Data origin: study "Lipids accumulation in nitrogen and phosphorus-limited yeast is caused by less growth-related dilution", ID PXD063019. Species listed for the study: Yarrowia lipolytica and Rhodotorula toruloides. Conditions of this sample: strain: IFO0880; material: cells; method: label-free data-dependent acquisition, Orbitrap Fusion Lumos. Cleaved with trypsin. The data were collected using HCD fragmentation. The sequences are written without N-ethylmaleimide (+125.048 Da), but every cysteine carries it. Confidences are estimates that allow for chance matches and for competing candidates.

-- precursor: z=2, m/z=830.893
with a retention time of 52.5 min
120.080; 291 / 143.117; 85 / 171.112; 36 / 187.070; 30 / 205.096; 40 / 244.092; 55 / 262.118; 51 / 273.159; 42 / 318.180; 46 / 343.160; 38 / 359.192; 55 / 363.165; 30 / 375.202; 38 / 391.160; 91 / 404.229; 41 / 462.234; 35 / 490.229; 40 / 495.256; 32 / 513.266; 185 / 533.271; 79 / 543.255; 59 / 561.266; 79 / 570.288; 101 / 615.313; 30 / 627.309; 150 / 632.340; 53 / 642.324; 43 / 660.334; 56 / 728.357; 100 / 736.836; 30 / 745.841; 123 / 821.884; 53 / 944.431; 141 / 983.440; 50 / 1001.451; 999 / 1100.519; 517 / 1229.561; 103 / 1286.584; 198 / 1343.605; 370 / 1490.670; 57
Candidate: GLFGGEVGDTTGGPGPDK
Est. probability: 99%
Mods: none; Chemical formula: C71H109N19O27; Calculated mass: 1659.7740 Da; Order not shown by the fragments: G1-L2, D9-T10, P14-G15, P16-K18
Labelled peaks:
120.080; 291 Imm-F / 143.117; 85 a2 / 171.112; 36 b2 / 187.070; 30 internal GE / 205.096; 40 internal FG / 244.092; 55 internal GGE / 262.118; 51 internal FGG / 273.159; 42 ? / 318.180; 46 b3 / 343.160; 38 internal GGEV / 359.192; 55 y3 / 363.165; 30 ? / 375.202; 38 b4 / 391.160; 91 internal FGGE / 404.229; 41 ? / 462.234; 35 ? / 490.229; 40 ? / 495.256; 32 y5-H2O / 513.266; 185 y5 / 533.271; 79 a6 / 543.255; 59 b6-H2O / 561.266; 79 b6 / 570.288; 101 y6 / 615.313; 30 ? / 627.309; 150 y7 / 632.340; 53 a7 / 642.324; 43 b7-H2O / 660.334; 56 b7 / 728.357; 100 y8 / 736.836; 30 y16-H2O^2+ / 745.841; 123 y16^2+ / 821.884; 53 prec-H2O^2+ / 944.431; 141 y10 / 983.440; 50 y11-H2O / 1001.451; 999 y11 / 1100.519; 517 y12 / 1229.561; 103 y13 / 1286.584; 198 y14 / 1343.605; 370 y15 / 1490.670; 57 y16